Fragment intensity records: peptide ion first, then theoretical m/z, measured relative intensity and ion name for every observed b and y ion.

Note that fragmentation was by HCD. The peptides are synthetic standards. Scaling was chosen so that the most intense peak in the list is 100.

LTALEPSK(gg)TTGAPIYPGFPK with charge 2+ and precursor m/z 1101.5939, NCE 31
147.113 3 y1
215.139 7 b2
244.166 45 y2
286.176 20 b3
391.234 6 y3
399.260 11 b4
448.255 4 y4
528.303 19 b5
545.308 100 y5
625.356 1 b6
708.372 25 y6
745.904 3 y13^2
789.420 3 y14^2
821.456 2 y7
829.443 8 b15^2
837.946 72 y15^2
902.467 5 y16^2
918.508 55 y8
954.525 5 b8
959.009 2 y17^2
989.545 8 y9
994.528 3 y18^2
1045.052 6 y19^2
1046.567 17 y10
1055.573 3 b9
1147.615 20 y11
1248.662 26 y12
1284.679 6 b12
1490.800 3 y13
1494.816 1 b14
1577.832 3 y14
1657.880 4 b15
1674.885 31 y15
1803.928 3 y16

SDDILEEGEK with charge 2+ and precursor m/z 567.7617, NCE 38
147.113 20 y1
203.066 61 b2
276.155 7 y2
318.093 100 b3
333.177 43 y3
431.177 5 b4
462.219 40 y4
591.262 38 y5
704.346 71 y6
817.430 14 y7
932.457 17 y8
1047.484 2 y9

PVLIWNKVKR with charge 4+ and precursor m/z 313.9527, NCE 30
175.119 49 y1
197.128 100 b2
265.692 7 y4^2
303.214 32 y2
310.213 53 b3
322.714 30 y5^2
402.282 42 y3
415.753 17 y6^2
423.297 2 b4
472.295 4 y7^2
528.837 1 y8^2
530.377 20 y4
644.420 23 y5
830.500 3 y6

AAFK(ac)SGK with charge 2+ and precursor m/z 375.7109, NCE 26
143.081 31 b2
147.113 5 y1
204.134 5 y2
290.150 1 b3
291.166 32 y3
304.674 34 y5^2
340.192 10 y6^2
461.272 37 y4
608.340 100 y5
679.377 27 y6

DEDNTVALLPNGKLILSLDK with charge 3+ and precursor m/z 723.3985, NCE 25
147.113 6 y1
245.077 35 b2
262.140 2 y2
360.104 13 b3
375.224 4 y3
462.256 3 y4
474.147 7 b4
575.194 24 b5
575.340 2 y5
599.364 53 y11^2
655.906 32 y12^2
674.263 8 b6
688.424 2 y6
712.448 23 y13^2
745.300 3 b7
747.966 100 y14^2
797.501 59 y15^2
801.508 2 y7
848.024 21 y16^2
858.384 3 b8
905.046 13 y17^2
962.559 43 y18^2
971.468 2 b9
1197.720 7 y11

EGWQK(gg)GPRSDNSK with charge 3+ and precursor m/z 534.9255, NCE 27
147.113 7 y1
187.071 2 b2
234.145 4 y2
348.188 9 y3
373.151 3 b3
402.204 17 y7^2
430.715 100 y8^2
551.784 92 y9^2
615.813 63 y10^2
628.294 4 b10^2
708.853 28 y11^2
737.363 19 y12^2
743.347 4 b5
860.422 3 y8

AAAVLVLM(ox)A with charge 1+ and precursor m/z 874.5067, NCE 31
143.081 3 b2
214.119 28 b3
237.090 35 y2
313.187 74 b4
350.174 32 y3
426.271 100 b5
449.243 6 y4
525.340 48 b6
562.327 4 y5
638.424 11 b7

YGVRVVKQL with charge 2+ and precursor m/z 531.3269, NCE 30
132.102 10 y1
221.092 5 b2
260.160 22 y2
388.255 10 y3
401.750 9 b7^2
421.285 2 y7^2
449.795 5 y8^2
465.780 100 b8^2
476.262 6 b4
487.324 3 y4
575.330 7 b5
674.398 39 b6
742.493 2 y6
802.493 100 b7
898.583 3 y8
930.552 2 b8

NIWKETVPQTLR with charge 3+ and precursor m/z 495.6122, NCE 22
228.134 11 b2
307.685 100 y5^2
386.703 6 b6^2
389.251 5 y3
414.214 3 b3
436.237 2 b7^2
517.309 6 y4
536.311 3 y9^2
614.362 70 y5
629.351 36 y10^2
671.351 2 b5
772.399 16 b6
871.467 11 b7
943.521 2 y8

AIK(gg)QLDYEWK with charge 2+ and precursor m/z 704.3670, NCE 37
147.113 49 y1
185.128 13 b2
333.192 100 y2
427.208 6 y6^2
427.266 32 b3
462.235 17 y3
612.306 5 y8^2
625.298 45 y4
740.325 34 y5
853.409 52 y6
981.468 32 y7
1223.605 15 y8